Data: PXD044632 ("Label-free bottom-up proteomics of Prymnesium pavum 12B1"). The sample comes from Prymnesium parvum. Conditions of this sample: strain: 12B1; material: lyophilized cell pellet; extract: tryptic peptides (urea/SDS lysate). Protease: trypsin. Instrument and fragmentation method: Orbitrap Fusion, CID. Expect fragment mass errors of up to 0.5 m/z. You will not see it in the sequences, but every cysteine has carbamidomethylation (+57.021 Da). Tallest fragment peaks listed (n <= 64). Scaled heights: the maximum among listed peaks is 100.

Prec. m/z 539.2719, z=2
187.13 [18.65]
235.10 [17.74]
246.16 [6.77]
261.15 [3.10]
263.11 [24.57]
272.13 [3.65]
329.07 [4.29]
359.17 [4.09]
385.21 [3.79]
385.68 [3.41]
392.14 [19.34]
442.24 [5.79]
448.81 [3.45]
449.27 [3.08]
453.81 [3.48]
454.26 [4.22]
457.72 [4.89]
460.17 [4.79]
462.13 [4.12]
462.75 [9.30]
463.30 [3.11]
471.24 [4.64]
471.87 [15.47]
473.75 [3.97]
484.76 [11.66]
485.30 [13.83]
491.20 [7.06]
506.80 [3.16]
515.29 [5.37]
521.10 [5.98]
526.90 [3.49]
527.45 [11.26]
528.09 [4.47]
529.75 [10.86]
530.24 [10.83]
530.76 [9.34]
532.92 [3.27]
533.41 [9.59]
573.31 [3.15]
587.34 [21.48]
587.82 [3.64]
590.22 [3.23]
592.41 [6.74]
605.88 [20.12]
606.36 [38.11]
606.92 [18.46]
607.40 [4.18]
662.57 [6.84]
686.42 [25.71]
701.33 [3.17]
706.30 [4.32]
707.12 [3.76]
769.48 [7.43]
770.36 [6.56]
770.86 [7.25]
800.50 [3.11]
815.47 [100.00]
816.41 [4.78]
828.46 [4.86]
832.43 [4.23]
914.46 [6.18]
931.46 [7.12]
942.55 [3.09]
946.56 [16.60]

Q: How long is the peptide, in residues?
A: Its length is 9 residues.

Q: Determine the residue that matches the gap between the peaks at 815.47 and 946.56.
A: Spacing 131.09 -> methionine (M), residue mass 131.04.

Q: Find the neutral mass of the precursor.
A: Take the m/z, subtract 1.00728, multiply what remains by 2, and you get 1076.529 Da.

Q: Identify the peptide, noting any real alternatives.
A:
1) MMEVNNLVK	confident, 99%

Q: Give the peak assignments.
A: 235.10 a2; 246.16 y2; 263.11 b2; 392.14 b3; 473.75 y8 2+; 491.20 b4; 530.24 precursor-H2O 2+; 587.34 y5; 686.42 y6; 701.33 b6-H2O; 815.47 y7; 816.41 y7 isotope; 832.43 b7; 914.46 b8-NH3; 931.46 b8; 946.56 y8

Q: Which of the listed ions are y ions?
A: y2, y5, y6, y7 and y8.

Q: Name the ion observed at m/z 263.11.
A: The peak at m/z 263.11 is assigned to b2, which represents the first 2 residues (MM), charge 1+.